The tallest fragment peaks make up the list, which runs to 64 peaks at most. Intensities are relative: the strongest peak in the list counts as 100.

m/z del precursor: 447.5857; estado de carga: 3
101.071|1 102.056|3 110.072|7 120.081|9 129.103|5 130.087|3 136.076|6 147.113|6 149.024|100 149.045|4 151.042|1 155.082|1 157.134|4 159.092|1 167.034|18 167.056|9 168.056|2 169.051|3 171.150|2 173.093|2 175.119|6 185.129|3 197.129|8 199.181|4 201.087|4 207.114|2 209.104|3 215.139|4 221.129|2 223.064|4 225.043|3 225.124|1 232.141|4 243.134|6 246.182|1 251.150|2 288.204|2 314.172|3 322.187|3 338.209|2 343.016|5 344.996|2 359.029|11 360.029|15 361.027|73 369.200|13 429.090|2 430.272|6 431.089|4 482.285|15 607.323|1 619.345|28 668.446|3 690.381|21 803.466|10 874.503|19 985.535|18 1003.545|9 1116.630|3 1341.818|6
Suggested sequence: [-17.0265]-QLLEALAHLHGR
Confidence: 0.99
Modified residues: cyclisation to pyroglutamate on the N-terminus
Calculated mass: 1339.7361 Da
Explained intensity: 34%
Backbone bonds with an ion: 10 of 11
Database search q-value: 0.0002
Organism: Trypanosoma brucei
Precursor neutral mass: 1339.735 Da
Identified fragments: imm. Q = 101.07; imm. E = 102.06; imm. H = 110.07; y(1)+ = 175.12; a(2)+ = 197.13; b(2)-H2O+ = 207.11; b(2)+ = 225.12; y(2)+ = 232.14; internal-LEA = 314.17; internal-LAH = 322.19; b(3)+ = 338.21; y(3)+ = 369.20; y(4)+ = 482.29; y(5)+ = 619.35; y(6)+ = 690.38; y(7)+ = 803.47; y(8)+ = 874.50; y(9)-H2O+ = 985.54; y(9)+ = 1003.55; y(10)+ = 1116.63

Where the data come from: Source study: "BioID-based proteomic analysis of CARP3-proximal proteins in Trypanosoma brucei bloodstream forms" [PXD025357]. The sample under study is from Trypanosoma brucei. Sample details: material: cells; time: bloodstream form. Digestion of the proteins employed trypsin. Mass spectrometer: Q Exactive. Where isotope peaks gave a fragment's charge, it was converted to its singly charged m/z.